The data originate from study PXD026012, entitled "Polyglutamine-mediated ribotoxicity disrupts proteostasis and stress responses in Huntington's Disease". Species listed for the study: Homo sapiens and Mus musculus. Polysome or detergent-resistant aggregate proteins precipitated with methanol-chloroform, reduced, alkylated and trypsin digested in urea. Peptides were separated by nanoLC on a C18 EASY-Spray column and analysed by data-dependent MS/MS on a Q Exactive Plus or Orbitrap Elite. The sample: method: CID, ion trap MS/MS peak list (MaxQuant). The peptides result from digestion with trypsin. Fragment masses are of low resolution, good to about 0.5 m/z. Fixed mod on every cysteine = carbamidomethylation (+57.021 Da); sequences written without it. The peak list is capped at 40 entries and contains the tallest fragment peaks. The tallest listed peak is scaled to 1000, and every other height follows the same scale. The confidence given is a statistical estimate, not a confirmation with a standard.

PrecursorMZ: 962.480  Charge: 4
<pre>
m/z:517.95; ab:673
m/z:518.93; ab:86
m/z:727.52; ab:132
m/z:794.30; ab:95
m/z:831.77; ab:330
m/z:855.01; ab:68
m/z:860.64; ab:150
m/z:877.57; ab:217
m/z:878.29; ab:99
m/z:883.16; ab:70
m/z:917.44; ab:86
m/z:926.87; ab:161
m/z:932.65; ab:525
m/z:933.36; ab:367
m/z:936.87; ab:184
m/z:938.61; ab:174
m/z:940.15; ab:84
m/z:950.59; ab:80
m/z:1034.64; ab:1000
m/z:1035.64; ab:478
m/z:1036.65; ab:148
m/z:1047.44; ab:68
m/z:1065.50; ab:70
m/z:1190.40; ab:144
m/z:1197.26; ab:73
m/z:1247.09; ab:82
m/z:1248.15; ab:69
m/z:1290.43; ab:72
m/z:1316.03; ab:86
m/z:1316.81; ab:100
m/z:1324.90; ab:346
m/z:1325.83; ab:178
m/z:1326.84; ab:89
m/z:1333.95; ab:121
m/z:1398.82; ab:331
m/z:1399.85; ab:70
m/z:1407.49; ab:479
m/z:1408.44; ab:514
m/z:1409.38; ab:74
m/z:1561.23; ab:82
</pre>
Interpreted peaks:
y8 727.52
y11 +PPL 1034.64
y11²⁺ 517.95
b10 1065.50
b22²⁺ 1190.40
b24²⁺ +LS 1290.43
b25²⁺ +S 1333.95
b26²⁺ +F 1407.49
b29²⁺ +PPL 1561.23
b10-H2O 1047.44
b25-H2O²⁺ 1324.90
y11 iso1 1035.64
Possible identities: {"FTSSQTQSPTPPKPPS(ph)PSFELGLSSFPPLPGAAGNLK": 0.15, "FTSSQTQS(ph)PTPPKPPSPSFELGLSSFPPLPGAAGNLK": 0.10, "FTSSQTQSPT(ph)PPKPPSPSFELGLSSFPPLPGAAGNLK": 0.05, "FTSSQTQSPTPPKPPSPSFELGLS(ph)SFPPLPGAAGNLK": 0.05}
Neutral mass: 3845.891 Da